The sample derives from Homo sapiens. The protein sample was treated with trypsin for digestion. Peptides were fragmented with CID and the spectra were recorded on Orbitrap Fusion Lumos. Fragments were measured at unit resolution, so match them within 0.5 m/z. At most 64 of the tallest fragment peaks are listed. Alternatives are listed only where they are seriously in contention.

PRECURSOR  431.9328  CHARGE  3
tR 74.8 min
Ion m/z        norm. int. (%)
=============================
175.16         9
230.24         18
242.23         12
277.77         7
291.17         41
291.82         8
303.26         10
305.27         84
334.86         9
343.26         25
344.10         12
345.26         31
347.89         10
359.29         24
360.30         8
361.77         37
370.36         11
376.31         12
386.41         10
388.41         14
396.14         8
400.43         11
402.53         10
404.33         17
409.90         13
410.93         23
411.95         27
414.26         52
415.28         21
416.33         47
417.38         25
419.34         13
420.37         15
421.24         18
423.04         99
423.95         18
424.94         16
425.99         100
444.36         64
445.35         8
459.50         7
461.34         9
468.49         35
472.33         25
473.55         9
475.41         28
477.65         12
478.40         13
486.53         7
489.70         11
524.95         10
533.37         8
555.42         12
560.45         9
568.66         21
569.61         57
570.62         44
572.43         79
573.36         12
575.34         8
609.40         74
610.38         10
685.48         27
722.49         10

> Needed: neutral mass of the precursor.
1292.777 Da, from (m/z − 1.00728) × 3.

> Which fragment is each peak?
175.16 = y1 +R | 345.26 = y3 +VA | 572.43 = y5 +QV | 685.48 = y6 +L | 343.26 = y6^2 | 411.95 = y7^2 +H | 468.49 = y8^2 +L | 359.29 = b1 +[TMT6plex]-E | 472.33 = b2 +L | 609.40 = b3 +H | 305.27 = b3^2 | 722.49 = b4 +L | 361.77 = b4^2 | 475.41 = b6^2 +QV | 524.95 = b7^2 +V | 560.45 = b8^2 +A | 277.77 = y5-18^2 | 459.50 = y8-18^2 | 444.36 = y4 or a2 | 360.30 = b1 13C | 573.36 = y5 13C | 610.38 = b3 13C

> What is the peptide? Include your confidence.
[TMT6plex]-ELHLQVVAR - 99%

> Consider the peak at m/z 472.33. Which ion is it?
At m/z 472.33 the ion is b2, which denotes the first 2 residues (EL), charge 1+.

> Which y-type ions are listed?
y1, y3, y5, y6, y7 and y8.